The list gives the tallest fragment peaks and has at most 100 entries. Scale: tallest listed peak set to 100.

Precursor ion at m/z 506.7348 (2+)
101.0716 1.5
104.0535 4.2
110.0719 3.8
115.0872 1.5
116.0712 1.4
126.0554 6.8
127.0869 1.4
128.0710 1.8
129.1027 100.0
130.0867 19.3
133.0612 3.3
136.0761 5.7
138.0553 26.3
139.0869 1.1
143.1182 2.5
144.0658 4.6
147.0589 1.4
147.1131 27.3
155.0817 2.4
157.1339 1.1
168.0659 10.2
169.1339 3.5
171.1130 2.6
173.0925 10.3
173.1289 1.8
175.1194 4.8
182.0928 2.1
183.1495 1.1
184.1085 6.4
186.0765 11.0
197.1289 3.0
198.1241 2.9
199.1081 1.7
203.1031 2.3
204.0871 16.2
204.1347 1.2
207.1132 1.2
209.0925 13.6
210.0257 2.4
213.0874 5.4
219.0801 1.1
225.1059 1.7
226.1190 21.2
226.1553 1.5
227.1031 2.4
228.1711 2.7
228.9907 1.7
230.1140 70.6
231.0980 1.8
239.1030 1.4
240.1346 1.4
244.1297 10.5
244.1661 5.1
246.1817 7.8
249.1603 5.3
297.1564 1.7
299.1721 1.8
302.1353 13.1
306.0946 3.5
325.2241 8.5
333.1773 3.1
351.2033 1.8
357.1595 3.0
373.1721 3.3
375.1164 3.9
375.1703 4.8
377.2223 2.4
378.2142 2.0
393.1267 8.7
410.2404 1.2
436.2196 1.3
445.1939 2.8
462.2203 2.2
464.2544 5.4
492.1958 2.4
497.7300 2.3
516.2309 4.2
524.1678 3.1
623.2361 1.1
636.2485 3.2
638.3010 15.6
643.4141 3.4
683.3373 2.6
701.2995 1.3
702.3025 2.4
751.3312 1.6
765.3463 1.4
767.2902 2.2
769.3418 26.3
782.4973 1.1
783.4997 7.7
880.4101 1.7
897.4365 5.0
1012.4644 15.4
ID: DKMC[+71.0371]SMVK
ID confidence: good
Molecular formula: C40H73N11O13S3 | Calculated monoisotopic mass: 1011.4551 Da | Precursor mass error: -0.1 ppm | Bond coverage: 7 of 7 | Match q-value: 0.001 | Order not fixed by the main ion series: none
Fragment ions: 147.11 y1+; 246.18 y2+; 377.22 y3+; 464.25 y4+; 638.30 y5+; 769.34 y6+; 897.44 y7+; 244.13 b2+; 375.17 b3+; 636.25 b5+; 767.29 b6+; 129.10 y1-H2O+; 130.09 y1-NH3+; 228.17 y2-H2O+; 751.33 y6-H2O+; 880.41 y7-NH3+; 226.12 b2-H2O+; 227.10 b2-NH3+; 357.16 b3-H2O+; 497.73 precursor-H2O++; 1012.46 precursor+; 375.12 internal MC[+71.0371]S-H2O; 393.13 internal MC[+71.0371]S; 492.20 internal C[+71.0371]SMV; 524.17 internal MC[+71.0371]SM; 104.05 imm M

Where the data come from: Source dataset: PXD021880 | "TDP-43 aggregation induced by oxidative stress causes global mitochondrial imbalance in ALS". This one is from Mus musculus. Digestion: trypsin. Measurements were performed with Q Exactive HF as the instrument. The software merged each recognised isotope cluster into one peak at charge 1.